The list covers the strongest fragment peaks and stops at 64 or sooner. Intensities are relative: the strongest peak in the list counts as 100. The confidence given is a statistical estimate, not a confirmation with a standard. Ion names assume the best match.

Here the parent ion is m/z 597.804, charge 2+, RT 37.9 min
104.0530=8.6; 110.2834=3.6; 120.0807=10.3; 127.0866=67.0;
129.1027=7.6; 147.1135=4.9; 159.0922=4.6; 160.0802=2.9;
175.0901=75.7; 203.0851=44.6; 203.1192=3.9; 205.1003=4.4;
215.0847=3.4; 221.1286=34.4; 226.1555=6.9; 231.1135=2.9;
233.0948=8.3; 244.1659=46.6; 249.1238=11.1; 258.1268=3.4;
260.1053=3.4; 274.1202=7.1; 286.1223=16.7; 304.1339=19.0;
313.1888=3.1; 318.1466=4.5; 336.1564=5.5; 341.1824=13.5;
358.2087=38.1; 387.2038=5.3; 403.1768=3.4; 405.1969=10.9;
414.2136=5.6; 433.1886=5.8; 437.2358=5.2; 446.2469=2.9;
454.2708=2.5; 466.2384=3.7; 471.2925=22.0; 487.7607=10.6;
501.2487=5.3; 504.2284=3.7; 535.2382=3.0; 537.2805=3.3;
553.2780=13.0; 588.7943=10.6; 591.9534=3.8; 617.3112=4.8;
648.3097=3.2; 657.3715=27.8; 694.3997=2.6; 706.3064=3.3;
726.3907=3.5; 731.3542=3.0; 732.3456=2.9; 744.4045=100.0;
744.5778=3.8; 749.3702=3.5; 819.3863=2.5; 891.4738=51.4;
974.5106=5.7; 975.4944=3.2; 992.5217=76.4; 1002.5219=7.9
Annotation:
ion	m/z
y1	147.1135
y2	244.1659
y3	358.2087
y4	471.2925
y5	657.3715
y6	744.4045
y7	891.4738
y8	992.5217
b2	203.0851
b3	304.1339
y1-H2O	129.1027
y2-H2O	226.1555
y3-NH3	341.1824
y4-NH3	454.2708
y6-H2O	726.3907
y7-H2O++	437.2358
y8-H2O	974.5106
y8-NH3	975.4944
y8-H2O++	487.7607
y9-H2O++	553.2780
b3-H2O	286.1223
b4-H2O	433.1886
b6-H2O	706.3064
b7-H2O	819.3863
a2	175.0901
prec-H2O++	588.7943
internal MT-CO	205.1003
internal MT-H2O	215.0847
internal TF-CO	221.1286
internal TF-H2O	231.1135
internal MT	233.0948
internal TF	249.1238
internal SW	274.1202
internal TFS-H2O	318.1466
internal TFS	336.1564
internal SWL	387.2038
internal WLN	414.2136
internal SWLN	501.2487
imm. M	104.0530
imm. F	120.0807
imm. W	159.0922
Ranked matches:
- AMTFSWLNPK [99%]
Explained intensity: 83%; Bonds covered: 8 of 9; Source protein: Na(+)-translocating NADH-quinone reductase subunit A (nqrA, F0RB65); Residues: 351-360; Precursor neutral mass: 1193.593 Da; Order taken from the database: A1-M2

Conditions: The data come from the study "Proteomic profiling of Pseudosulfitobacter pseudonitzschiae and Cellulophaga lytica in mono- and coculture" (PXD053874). Species listed for the study: Cellulophaga lytica and Pseudosulfitobacter pseudonitzschiae. Sample details: material: cells from agar colonies; medium: RMAR agar (1.2% agar). The protease used was trypsin. Instrument: Orbitrap Exploris 480, HCD.